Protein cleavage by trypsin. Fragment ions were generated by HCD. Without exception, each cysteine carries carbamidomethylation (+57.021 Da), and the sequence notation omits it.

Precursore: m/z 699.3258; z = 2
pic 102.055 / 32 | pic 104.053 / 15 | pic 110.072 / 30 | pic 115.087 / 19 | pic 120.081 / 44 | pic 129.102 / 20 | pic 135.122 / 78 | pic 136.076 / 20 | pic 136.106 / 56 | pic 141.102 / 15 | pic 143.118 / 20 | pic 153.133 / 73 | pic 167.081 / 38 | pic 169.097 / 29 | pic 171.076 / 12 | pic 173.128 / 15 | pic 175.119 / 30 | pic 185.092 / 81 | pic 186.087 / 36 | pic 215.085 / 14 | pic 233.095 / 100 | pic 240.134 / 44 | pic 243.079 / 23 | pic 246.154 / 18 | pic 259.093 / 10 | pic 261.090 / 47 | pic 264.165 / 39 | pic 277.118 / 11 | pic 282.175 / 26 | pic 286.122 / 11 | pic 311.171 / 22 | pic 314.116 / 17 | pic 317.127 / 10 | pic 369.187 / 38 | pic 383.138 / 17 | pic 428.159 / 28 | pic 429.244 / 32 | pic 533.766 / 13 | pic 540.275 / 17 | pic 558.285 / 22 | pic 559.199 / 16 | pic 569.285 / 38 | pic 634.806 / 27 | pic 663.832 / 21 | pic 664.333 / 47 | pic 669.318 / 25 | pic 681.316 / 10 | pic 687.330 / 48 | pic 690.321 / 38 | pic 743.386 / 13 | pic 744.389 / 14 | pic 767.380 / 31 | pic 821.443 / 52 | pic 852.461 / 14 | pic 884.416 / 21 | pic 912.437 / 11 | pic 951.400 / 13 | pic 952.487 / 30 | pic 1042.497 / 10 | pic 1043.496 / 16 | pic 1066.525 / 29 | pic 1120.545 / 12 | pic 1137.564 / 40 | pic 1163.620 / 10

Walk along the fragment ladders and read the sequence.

Precursor (2+) at m/z 699.3258: neutral mass 1396.637 Da.

y ladder, read from the C-terminal end, beginning with water plus a proton (19.018):
y1 153.133: +134.115 = K(+6.02)
y2 282.175: +129.042 = E
y3 429.244: +147.069 = F
y4 558.285: +129.041 = E
y5 687.330: +129.045 = E
y6 821.443: +134.113 = K(+6.02)
y7 952.487: +131.044 = M
y8 1066.525: +114.038 = N
y9 1137.564: +71.039 = A
Difference between MH+ and the last y ion: 260.08 = possibly E + M (order not shown)

Sequence with mass gaps: <260.08>ANMK(+6)EEFEK(+6).

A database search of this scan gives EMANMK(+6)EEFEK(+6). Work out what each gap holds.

260.08: EM, 260.083 by calculation
The peptide's calculated mass is 1396.641 Da.

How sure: firm
Labelled peaks: [(153.13, "y1+ +K(+6)"), (282.18, "y2+ +E"), (429.24, "y3+ +F"), (558.29, "y4+ +E"), (687.33, "y5+ +E"), (821.44, "y6+ +K(+6)"), (952.49, "y7+ +M"), (1066.53, "y8+ +N"), (533.77, "y8++"), (1137.56, "y9+ +A"), (569.29, "y9++"), (634.81, "y10++ +M"), (261.09, "b2+ +EM"), (135.12, "y1-H2O+"), (136.11, "y1-NH3+"), (264.17, "y2-H2O+"), (540.28, "y4-H2O+"), (669.32, "y5-H2O+"), (1120.55, "y9-NH3+"), (243.08, "b2-H2O+"), (314.12, "b3-H2O+"), (428.16, "b4-H2O+"), (559.20, "b5-H2O+"), (951.40, "b8-H2O+"), (102.06, "a1+"), (233.10, "a2+"), (690.32, "prec-H2O++"), (186.09, "int(AN)"), (259.09, "int(EE)"), (277.12, "int(EF)"), (317.13, "int(MAN)"), (104.05, "imm. M"), (120.08, "imm. F")]